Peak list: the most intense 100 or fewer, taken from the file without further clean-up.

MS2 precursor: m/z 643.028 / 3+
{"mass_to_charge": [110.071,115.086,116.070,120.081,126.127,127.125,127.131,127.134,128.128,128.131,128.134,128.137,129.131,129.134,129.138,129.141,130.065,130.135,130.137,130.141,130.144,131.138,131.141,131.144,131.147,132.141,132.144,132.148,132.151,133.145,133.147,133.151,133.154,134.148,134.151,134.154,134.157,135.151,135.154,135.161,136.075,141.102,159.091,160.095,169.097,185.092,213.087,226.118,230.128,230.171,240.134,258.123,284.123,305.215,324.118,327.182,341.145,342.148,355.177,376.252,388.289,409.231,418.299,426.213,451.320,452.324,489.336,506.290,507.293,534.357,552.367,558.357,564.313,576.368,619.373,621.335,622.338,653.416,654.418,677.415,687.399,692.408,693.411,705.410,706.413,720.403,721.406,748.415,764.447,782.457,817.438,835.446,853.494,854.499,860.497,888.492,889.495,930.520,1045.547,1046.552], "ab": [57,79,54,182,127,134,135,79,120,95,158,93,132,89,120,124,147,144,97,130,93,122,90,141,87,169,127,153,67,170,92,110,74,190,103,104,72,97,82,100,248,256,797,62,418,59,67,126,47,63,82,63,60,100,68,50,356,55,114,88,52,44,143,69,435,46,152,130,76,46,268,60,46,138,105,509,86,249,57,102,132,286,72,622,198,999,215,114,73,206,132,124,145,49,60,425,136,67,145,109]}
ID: [TMTpro]-AMGGVPAWAETTK[TMTpro], 0.99
Modifications: a TMTpro tag on the N-terminus and a TMTpro tag on K13 | Formula: C74[13C]14H141N17[15N]4O24S | Theoretical neutral mass: 1926.0530 Da | Bonds covered: 10 of 12 | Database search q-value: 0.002 | Taxon: Homo sapiens | Order taken from the database: M2-G3, P6-A7
Assigned peaks: 720.403 b5 | 159.091 Imm-W | 621.335 b4 | 451.320 y1 | 888.492 b7 | 169.097 internal PA | 692.408 a5 | 552.367 y2 | 141.102 internal PA-CO | 653.416 y3 | 721.406 b5 isotope | 782.457 y4 | 134.148 tag reporter | 133.145 tag reporter | 132.141 tag reporter | 128.134 tag reporter | 132.148 tag reporter | 853.494 y5 | 130.135 tag reporter | 131.144 tag reporter | 889.495 b7 isotope | 127.131 tag reporter | 127.125 tag reporter | 129.131 tag reporter | 130.141 tag reporter | 126.127 tag reporter | 132.144 tag reporter | 129.141 tag reporter | 131.138 tag reporter | 129.138 tag reporter | 128.128 tag reporter | 355.177 internal PAW | 133.151 tag reporter | 134.154 tag reporter | 134.151 tag reporter | 305.215 whole tag | 135.161 tag reporter | 135.151 tag reporter | 130.137 tag reporter | 128.131 tag reporter | 128.137 tag reporter | 130.144 tag reporter | 133.147 tag reporter | 131.141 tag reporter | 129.134 tag reporter | 376.252 b1 | 131.147 tag reporter | 622.338 b4 isotope | 135.154 tag reporter | 127.134 tag reporter | 133.154 tag reporter | 764.447 y4-H2O | 693.411 a5 isotope | 134.157 tag reporter | 426.213 internal PAWA | 132.151 tag reporter | 258.123 internal AW | 160.095 Imm-W isotope | 860.497 a7 | 654.418 y3 isotope | 854.499 y5 isotope | 230.128 internal AW-CO | 564.313 b3 | 534.357 y2-H2O | 452.324 y1 isotope

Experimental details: The specimen is from Homo sapiens. Sample conditions: material: cells. Protease: trypsin. Fragmentation was done with HCD.